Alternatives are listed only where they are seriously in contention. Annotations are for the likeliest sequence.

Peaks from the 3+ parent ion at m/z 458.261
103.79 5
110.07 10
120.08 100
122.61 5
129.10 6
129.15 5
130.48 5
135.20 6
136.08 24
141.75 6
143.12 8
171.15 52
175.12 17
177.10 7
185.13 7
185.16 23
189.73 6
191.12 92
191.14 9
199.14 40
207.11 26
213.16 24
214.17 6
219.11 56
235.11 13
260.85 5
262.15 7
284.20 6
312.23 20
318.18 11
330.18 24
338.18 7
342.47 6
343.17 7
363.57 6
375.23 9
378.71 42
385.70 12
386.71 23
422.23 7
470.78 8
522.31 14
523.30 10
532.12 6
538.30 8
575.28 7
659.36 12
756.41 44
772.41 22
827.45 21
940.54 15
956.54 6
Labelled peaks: none made
Best candidate: none found
Precursor neutral mass: 1371.761 Da

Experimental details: The analysed material came from Bos taurus. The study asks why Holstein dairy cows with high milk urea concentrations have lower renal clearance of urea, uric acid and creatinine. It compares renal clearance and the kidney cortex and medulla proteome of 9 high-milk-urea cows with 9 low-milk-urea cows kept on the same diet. Recorded for this sample: strain: German Holstein; material: kidney cortex and medulla; medium: total mixed ration, 15% crude protein. Protein cleavage by trypsin. Spectra from Q Exactive HF.